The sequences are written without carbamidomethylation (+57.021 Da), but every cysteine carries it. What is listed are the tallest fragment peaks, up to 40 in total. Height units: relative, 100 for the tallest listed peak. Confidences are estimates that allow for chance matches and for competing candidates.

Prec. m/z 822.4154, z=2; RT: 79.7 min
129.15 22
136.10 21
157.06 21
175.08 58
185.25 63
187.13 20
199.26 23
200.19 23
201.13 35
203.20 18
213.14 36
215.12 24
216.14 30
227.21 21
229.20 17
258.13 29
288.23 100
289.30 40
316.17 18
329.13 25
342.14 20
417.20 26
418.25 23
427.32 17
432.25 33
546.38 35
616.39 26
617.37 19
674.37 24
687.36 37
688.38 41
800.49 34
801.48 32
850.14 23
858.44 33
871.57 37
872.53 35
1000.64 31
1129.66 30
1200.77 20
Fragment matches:
175.08	y1
288.23	y2
616.39	y6
687.36	y7
800.49	y8
871.57	y9
215.12	b2
316.17	b3
157.06	y1-H2O
187.13	a2
417.20	a4
427.32	b4-H2O or y9-H2O++
Peptide matches:
1. VDTEAEQALAAAADIR [99%]
Mods: none | Chemical formula: C68H114N20O27 | Error: +0.0 ppm | Cleavages seen: 8 of 15 | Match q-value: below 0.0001 | Source protein: Thioredoxin (trx, A0QX15) | Protein positions: 55-70 | Neutral mass: 1642.816 Da | Residues whose order the peaks leave open: V1-D2, E4-Q7, A11-D14

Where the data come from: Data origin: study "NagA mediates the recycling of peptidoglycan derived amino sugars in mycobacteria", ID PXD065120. The biological material was derived from Mycolicibacterium smegmatis. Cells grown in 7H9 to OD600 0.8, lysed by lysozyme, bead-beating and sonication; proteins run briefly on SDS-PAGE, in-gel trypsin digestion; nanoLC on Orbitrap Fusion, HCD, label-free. Experimental condition: material: whole cells; medium: Middlebrook 7H9; time: mid-exponential phase (OD600 0.8); genotype: wild type. The proteins had been digested by trypsin. Acquired on Orbitrap Fusion. MS2 resolution: low (0.5 m/z tolerance).